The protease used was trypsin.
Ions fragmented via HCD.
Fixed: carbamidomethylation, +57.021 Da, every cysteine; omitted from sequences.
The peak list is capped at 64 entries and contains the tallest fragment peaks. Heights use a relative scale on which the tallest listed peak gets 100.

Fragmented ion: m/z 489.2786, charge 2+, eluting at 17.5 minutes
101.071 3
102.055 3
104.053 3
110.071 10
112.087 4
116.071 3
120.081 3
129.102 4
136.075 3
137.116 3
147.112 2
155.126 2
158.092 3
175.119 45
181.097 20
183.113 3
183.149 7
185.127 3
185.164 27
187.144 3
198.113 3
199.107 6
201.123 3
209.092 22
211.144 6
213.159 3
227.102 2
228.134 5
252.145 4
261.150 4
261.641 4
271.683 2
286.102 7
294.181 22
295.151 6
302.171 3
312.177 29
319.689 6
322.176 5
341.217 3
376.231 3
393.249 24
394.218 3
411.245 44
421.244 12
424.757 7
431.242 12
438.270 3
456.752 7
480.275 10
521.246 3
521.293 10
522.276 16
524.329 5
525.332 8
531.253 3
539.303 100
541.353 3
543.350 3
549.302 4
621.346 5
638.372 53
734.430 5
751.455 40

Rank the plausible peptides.
EPLVQVHR (confidence 99%)

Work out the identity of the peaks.
mz,ion
101.071,imm(Q)
102.055,a1
110.071,imm(H)
112.087,imm(R-NH3)
158.092,y1-NH3
175.119,y1
183.149,internal PL-CO
185.164,internal LV-CO
199.107,a2
209.092,b2-H2O
211.144,internal PL
213.159,internal LV
227.102,b2
228.134,internal VQ
261.641,y4-NH3++
295.151,y2-NH3
312.177,y2
319.689,y5++
322.176,b3-H2O
341.217,internal LVQ
376.231,y6++
394.218,y3-NH3
411.245,y3
421.244,b4-H2O
424.757,y7++
438.270,internal PLVQ
480.275,precursor-H2O++
521.293,y4-H2O
522.276,y4-NH3
539.303,y4
549.302,b5-H2O
621.346,y5-NH3
638.372,y5
734.430,y6-NH3
751.455,y6

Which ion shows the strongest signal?
m/z 539.303, ion y4, the last 4 residues (QVHR), charge 1+.